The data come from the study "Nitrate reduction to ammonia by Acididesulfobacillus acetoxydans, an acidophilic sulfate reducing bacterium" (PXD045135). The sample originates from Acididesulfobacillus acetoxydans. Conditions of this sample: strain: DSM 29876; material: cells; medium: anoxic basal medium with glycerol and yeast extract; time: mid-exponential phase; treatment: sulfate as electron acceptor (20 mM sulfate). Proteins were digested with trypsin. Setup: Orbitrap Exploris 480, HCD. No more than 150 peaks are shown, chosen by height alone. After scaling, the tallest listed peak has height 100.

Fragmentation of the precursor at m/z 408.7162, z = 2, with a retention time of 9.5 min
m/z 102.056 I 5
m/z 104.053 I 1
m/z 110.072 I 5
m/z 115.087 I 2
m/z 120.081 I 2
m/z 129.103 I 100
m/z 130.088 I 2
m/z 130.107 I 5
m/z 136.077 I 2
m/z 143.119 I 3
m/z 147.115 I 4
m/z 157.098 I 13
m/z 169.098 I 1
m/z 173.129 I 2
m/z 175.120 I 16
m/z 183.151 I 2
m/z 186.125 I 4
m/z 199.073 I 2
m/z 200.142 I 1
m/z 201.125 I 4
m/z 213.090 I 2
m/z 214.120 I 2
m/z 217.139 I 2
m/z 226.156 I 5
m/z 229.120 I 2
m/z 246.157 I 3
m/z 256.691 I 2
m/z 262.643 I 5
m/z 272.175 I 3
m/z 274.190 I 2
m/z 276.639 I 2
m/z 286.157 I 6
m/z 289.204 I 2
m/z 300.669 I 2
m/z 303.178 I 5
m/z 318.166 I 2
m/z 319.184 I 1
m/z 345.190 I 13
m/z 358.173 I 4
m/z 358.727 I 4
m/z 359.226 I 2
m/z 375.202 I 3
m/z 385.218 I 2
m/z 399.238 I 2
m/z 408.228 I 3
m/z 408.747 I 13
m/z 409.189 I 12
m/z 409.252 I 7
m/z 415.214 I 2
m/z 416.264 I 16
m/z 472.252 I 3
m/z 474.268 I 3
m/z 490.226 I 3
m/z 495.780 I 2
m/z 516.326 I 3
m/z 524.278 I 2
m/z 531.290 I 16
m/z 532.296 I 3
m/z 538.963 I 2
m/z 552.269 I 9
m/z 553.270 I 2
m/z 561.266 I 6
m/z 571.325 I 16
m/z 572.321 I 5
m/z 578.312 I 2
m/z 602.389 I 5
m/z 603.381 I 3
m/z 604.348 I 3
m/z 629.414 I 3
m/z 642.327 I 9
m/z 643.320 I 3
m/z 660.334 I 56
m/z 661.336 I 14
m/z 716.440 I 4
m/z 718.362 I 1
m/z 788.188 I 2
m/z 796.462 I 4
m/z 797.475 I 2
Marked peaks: [(175.120, "y1"), (303.178, "y2"), (416.264, "y3"), (531.290, "y4"), (660.334, "y5"), (157.098, "b2"), (399.238, "y3-NH3"), (642.327, "y5-H2O"), (129.103, "a2"), (201.125, "VE-CO internal"), (229.120, "VE internal"), (102.056, "immonium E"), (130.107, "a2+i"), (532.296, "y4+i"), (661.336, "y5+i")]
Shortlist: {"GVEDLQR": 0.99}
Monoisotopic mass: 815.4137 Da
Explained intensity: 55%
Bond coverage: 5 of 6
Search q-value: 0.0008
Protein match: Probable cell division protein WhiA (whiA, A0A8S0W1P9)
Position in protein: 95-101
Organism: Acididesulfobacillus acetoxydans
Observed mass: 815.418 Da
Order not fixed by the main ion series: G1-V2